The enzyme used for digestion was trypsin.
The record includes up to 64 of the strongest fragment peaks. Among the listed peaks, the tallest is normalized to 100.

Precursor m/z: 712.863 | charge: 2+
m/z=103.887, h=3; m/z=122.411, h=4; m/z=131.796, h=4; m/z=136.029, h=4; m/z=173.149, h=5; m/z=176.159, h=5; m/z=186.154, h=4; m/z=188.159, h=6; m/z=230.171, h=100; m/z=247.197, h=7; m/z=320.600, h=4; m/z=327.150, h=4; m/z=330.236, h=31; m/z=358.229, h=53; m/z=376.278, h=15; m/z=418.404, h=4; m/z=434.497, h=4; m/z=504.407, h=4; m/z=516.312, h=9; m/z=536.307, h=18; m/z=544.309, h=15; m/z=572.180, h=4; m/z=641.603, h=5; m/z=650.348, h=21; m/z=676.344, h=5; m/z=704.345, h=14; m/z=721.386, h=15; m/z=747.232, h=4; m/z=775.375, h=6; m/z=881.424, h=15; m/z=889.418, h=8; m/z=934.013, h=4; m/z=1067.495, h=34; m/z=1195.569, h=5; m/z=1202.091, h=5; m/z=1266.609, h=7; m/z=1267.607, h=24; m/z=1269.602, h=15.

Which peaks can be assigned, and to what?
[(230.171, "intact tag"), (330.236, "a1"), (358.229, "b1"), (376.278, "y1"), (516.312, "a2"), (536.307, "y2"), (544.309, "b2"), (650.348, "y3"), (676.344, "a3"), (704.345, "b3"), (721.386, "y4"), (775.375, "b4"), (881.424, "y5"), (889.418, "b5"), (1067.495, "y6")]

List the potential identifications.
[TMT6plex]-QWC[Carbamidomethyl]ANC[Carbamidomethyl]K[TMT6plex] (prob. 99%)

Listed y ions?
y1, y2, y3, y4, y5 and y6.

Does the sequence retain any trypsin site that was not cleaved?
No missed sites.

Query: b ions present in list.
b1, b2, b3, b4 and b5.